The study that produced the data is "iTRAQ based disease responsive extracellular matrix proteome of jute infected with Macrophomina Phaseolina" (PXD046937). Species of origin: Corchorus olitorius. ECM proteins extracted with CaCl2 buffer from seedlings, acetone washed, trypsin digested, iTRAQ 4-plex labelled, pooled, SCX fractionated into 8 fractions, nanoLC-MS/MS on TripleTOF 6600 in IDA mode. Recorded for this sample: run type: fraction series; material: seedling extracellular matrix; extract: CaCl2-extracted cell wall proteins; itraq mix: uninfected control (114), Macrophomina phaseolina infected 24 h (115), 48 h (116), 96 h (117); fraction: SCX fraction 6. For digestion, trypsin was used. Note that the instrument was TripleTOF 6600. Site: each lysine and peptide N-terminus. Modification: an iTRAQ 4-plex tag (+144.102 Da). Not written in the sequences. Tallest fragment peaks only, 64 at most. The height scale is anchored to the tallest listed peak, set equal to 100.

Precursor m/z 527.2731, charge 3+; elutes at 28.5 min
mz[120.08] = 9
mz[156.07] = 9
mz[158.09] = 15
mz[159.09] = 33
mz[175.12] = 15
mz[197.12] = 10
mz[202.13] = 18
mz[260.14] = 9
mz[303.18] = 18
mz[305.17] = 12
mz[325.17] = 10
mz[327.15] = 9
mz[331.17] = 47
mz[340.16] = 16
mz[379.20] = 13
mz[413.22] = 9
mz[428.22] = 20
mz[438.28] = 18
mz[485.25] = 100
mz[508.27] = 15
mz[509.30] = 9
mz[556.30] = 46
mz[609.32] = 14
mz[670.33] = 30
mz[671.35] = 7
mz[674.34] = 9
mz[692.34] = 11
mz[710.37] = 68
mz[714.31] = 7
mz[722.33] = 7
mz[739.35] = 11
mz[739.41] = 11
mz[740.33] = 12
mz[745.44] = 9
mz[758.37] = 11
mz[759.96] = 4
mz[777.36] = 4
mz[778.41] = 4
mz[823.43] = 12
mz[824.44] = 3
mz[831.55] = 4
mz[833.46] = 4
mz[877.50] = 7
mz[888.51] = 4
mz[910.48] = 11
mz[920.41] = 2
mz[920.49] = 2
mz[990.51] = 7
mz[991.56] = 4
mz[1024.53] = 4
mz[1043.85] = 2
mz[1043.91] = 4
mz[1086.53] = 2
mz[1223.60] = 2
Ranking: {"GEPGANSLTTWFR": "99%"}
Modifications: only the fixed ones
Elemental formula: C68[13C]3H106N19[15N]O21
Calculated mass: 1578.7912 Da
Precursor mass error: +3.9 ppm
Matched intensity: 70%
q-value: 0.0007
From protein: Proteinase inhibitor I3, Kunitz legume (COLO4_16143, A0A1R3JJA3)
Residues: 144-156
Observed mass: 1578.797 Da
Stretches of unproven order: W11-F12
Fragment ions:
mz[120.08] = 9 <unknown>
mz[156.07] = 9 <unknown>
mz[158.09] = 15 <y1-NH3>
mz[159.09] = 33 <immonium W>
mz[175.12] = 15 <y1>
mz[197.12] = 10 <unknown>
mz[202.13] = 18 <b1>
mz[260.14] = 9 <unknown>
mz[303.18] = 18 <a2>
mz[305.17] = 12 <y4++>
mz[325.17] = 10 <unknown>
mz[327.15] = 9 <unknown>
mz[331.17] = 47 <b2>
mz[340.16] = 16 <int(PGAN)>
mz[379.20] = 13 <unknown>
mz[413.22] = 9 <unknown>
mz[428.22] = 20 <b3>
mz[438.28] = 18 <unknown>
mz[485.25] = 100 <b4>
mz[508.27] = 15 <y3>
mz[509.30] = 9 <unknown>
mz[556.30] = 46 <b5>
mz[609.32] = 14 <y4>
mz[670.33] = 30 <b6>
mz[671.35] = 7 <unknown>
mz[674.34] = 9 <unknown>
mz[692.34] = 11 <y5-H2O>
mz[710.37] = 68 <y5>
mz[714.31] = 7 <unknown>
mz[722.33] = 7 <unknown>
mz[739.35] = 11 <b7-H2O>
mz[739.41] = 11 <unknown>
mz[740.33] = 12 <b7-NH3>
mz[745.44] = 9 <unknown>
mz[758.37] = 11 <unknown>
mz[759.96] = 4 <unknown>
mz[777.36] = 4 <unknown>
mz[778.41] = 4 <unknown>
mz[823.43] = 12 <y6>
mz[824.44] = 3 <y6 isotope>
mz[831.55] = 4 <unknown>
mz[833.46] = 4 <unknown>
mz[877.50] = 7 <unknown>
mz[888.51] = 4 <unknown>
mz[910.48] = 11 <y7>
mz[920.41] = 2 <unknown>
mz[920.49] = 2 <unknown>
mz[990.51] = 7 <unknown>
mz[991.56] = 4 <unknown>
mz[1024.53] = 4 <y8>
mz[1043.85] = 2 <unknown>
mz[1043.91] = 4 <unknown>
mz[1086.53] = 2 <unknown>
mz[1223.60] = 2 <unknown>